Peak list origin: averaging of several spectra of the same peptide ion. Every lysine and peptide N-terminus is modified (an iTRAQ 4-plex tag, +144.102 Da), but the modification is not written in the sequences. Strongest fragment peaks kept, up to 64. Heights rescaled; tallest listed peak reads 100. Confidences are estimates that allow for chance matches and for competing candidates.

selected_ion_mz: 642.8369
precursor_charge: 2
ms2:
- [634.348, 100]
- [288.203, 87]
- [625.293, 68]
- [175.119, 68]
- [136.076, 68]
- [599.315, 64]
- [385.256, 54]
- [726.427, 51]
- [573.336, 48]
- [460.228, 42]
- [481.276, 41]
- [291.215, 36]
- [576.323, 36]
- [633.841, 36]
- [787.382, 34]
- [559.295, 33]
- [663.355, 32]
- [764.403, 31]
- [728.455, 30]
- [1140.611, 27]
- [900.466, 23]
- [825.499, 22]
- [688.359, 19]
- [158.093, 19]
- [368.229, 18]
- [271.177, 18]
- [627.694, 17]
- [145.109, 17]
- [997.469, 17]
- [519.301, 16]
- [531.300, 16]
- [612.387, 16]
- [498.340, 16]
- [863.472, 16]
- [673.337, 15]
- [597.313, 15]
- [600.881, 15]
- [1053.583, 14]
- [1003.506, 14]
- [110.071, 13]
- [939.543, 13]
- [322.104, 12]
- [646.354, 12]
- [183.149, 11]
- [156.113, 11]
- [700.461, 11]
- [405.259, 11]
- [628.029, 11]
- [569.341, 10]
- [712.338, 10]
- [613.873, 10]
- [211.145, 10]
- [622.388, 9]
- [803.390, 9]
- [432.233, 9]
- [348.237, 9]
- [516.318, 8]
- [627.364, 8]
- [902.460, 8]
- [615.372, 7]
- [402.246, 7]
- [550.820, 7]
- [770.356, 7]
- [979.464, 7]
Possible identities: {"HTVDDGLDIR": "near certain"}
Mods: only the fixed ones; Calculated mass: 1283.6592 Da
Peak labels: 110.071 (imm(H)), 145.109 (intact tag), 158.093 (y1-17), 175.119 (y1), 271.177 (y2-17), 288.203 (y2), 516.318 (y4), 573.336 (y5), 597.313 (b4), 688.359 (y6), 712.338 (b5), 803.390 (y7), 902.460 (y8), 979.464 (b8-18), 997.469 (b8), 1003.506 (y9)

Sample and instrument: Organism of origin: Plasmodium falciparum. Ion dissociation was performed by HCD.